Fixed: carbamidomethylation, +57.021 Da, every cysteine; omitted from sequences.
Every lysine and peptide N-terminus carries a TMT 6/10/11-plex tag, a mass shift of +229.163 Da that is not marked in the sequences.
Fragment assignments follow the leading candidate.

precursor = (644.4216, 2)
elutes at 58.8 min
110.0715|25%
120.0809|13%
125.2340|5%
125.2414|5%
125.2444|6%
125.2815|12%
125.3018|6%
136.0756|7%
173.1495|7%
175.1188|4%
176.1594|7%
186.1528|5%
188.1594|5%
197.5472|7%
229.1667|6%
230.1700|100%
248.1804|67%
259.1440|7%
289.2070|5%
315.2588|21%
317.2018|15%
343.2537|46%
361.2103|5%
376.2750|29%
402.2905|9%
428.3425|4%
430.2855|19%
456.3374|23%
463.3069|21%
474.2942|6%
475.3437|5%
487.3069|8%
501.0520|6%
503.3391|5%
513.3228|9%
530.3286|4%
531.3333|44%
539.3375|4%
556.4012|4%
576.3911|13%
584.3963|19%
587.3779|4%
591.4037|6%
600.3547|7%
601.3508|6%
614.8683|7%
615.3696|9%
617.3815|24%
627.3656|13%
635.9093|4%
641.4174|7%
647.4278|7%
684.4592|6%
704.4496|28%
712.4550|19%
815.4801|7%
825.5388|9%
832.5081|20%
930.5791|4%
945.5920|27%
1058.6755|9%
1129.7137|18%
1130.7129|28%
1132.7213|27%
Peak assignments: {"230.1700": "whole tag", "343.2537": "b1", "376.2750": "y1", "704.4496": "y5", "945.5920": "y7", "456.3374": "b2", "315.2588": "a1", "463.3069": "y2", "832.5081": "y6", "584.3963": "b3", "712.4550": "b5", "576.3911": "y3", "825.5388": "b6", "815.4801": "y6-17", "641.4174": "b4", "647.4278": "y4", "684.4592": "a5", "635.9093": "parent-17^2", "556.4012": "a3", "428.3425": "a2"}
Peptide call: LLQGALSK (confidence 0.99)
Modified residues: only the fixed ones | Bond coverage: 7 of 7 | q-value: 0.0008 | Protein match: Fibrinogen beta chain (fgb, A0A8C5FEF8) | Protein positions: 201-208 | Taxon: Gadus morhua | Measured neutral mass: 1286.829 Da | Order taken from the database: none

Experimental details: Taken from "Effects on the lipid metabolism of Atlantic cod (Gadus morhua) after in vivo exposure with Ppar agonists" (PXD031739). The material is from Gadus morhua. Sample details: material: liver. For digestion, trypsin was used. Peptides were fragmented with HCD and the spectra were recorded on Q Exactive.